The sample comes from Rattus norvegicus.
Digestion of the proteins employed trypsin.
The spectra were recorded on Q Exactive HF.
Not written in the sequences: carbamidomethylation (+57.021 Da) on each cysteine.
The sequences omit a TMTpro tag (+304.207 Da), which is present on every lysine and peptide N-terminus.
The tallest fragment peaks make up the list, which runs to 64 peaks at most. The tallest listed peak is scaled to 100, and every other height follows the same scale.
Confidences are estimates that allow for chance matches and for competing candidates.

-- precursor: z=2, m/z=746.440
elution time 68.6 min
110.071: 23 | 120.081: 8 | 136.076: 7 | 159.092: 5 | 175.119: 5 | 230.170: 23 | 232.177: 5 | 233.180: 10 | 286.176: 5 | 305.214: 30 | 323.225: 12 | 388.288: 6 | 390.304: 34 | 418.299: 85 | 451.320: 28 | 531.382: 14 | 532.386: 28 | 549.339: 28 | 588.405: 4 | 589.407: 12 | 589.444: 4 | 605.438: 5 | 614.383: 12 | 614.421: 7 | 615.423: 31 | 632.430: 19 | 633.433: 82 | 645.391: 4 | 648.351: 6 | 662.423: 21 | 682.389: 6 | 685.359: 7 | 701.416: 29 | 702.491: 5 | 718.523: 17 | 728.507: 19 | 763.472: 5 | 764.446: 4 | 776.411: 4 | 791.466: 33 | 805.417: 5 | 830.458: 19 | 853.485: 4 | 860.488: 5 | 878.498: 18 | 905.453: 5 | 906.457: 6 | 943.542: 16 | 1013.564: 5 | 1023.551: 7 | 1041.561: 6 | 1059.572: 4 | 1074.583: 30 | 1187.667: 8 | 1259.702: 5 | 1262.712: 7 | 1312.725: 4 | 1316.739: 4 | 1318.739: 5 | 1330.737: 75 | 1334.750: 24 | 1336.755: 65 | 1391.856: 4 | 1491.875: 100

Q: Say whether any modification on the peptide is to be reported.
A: No, none to report.

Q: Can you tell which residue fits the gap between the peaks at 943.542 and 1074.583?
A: The separation is 131.041, consistent with methionine (M) at residue mass 131.040.

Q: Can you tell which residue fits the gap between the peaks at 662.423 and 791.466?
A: Difference 129.043, in line with glutamate (E) (residue mass 129.043).

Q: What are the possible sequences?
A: IMLESYK
Certainty: confident, 99%

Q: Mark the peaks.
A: y1 +K (451.32) | y2 +Y (614.38) | y3 +S (701.42) | y4 +E (830.46) | y5 +L (943.54) | y6 +M (1074.58) | b1 +I (418.30) | b2 +M (549.34) | b3 +L (662.42) | b4 +E (791.47) | b5 +S (878.50) | b6 +Y (1041.56) | b5-H2O (860.49) | b6-H2O (1023.55) | a1 (390.30) | a4 (763.47) | a6 (1013.56) | prec (1491.88) | immonium Y (136.08) | cleaved tag (305.21)

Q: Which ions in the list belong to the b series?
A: b1, b2, b3, b4, b5 and b6.

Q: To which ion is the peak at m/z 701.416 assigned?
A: Peak m/z 701.416 -> y3: the last 3 residues (SYK), charge 1+.

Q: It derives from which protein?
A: COP9 signalosome complex subunit 3 (Cops3, Q68FW9), residues 219 to 225.